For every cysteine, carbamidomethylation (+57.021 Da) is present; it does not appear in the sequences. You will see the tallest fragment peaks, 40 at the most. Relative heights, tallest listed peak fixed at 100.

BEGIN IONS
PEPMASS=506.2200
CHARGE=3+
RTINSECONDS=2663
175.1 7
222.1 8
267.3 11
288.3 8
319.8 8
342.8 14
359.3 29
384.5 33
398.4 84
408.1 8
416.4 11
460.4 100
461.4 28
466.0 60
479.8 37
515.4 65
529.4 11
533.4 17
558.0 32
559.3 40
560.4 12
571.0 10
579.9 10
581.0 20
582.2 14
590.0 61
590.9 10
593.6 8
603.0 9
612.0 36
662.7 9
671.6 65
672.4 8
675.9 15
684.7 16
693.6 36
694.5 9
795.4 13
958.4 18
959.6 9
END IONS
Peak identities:
175.1 → y1
288.3 → y2
359.3 → y3
460.4 → y4
559.3 → y5
612.0 → y10^2
693.6 → y11^2
408.1 → b3
795.4 → b6
398.4 → b6^2
958.4 → b7
479.8 → b7^2
529.4 → b8^2
579.9 → b9^2
671.6 → b11^2
603.0 → y10-H2O^2
571.0 → b9-H2O^2
267.3 → a2
461.4 → y4 13C
560.4 → y5 13C
959.6 → b7 13C
Candidate: MYLGYEYVTAIR plus a calcium ion in place of two protons (+37.947 Da), site not determined (strong)
Source protein: Serotransferrin (TF, P02787)
Residues: 332-343
Species: Homo sapiens

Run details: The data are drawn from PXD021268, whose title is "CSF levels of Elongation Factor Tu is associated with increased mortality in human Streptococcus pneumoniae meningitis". The sample derives from Homo sapiens. Sample conditions: material: cerebrospinal fluid; clinical group: pneumococcal meningitis; time: hospital admission, before antibiotics. Peptides were produced with trypsin as the protease. MS/MS on LTQ Orbitrap, fragmentation by CID. Expect fragment mass errors of up to 0.5 m/z.